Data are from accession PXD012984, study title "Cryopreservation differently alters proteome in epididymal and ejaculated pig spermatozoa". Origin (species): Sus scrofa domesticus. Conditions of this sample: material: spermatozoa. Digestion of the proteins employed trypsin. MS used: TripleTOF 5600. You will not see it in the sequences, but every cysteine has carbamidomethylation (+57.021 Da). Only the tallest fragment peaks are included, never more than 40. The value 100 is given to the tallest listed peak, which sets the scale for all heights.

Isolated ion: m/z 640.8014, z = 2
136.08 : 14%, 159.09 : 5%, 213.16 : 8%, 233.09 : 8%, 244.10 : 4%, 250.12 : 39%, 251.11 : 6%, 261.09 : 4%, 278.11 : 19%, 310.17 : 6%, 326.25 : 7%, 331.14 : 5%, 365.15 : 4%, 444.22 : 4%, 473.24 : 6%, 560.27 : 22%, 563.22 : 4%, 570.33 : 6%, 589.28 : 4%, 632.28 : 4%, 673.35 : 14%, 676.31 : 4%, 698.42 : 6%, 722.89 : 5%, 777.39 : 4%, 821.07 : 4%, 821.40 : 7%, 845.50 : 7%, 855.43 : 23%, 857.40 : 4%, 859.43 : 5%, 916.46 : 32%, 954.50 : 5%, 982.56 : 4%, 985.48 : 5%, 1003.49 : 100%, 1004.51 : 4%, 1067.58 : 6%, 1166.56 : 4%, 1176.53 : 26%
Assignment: NYSGWISYYK
Confidence: very strong
Modified residues: none
Molecular formula: C62H81N13O17
Calculated monoisotopic mass: 1279.5873 Da
Mass error: +0.7 ppm
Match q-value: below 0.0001
Residues whose order the peaks leave open: Y9-K10
Fragment annotation: 1003.49 (y8), 250.12 (a2), 916.46 (y7), 560.27 (y4), 278.11 (b2), 673.35 (y5), 136.08 (imm Y), 310.17 (y2), 473.24 (y3), 331.14 (SGW internal), 159.09 (imm W), 985.48 (y8-H2O), 859.43 (y6), 1166.56 (y9), 261.09 (b2-NH3), 365.15 (b3), 444.22 (SGWI internal), 632.28 (p-NH3²⁺)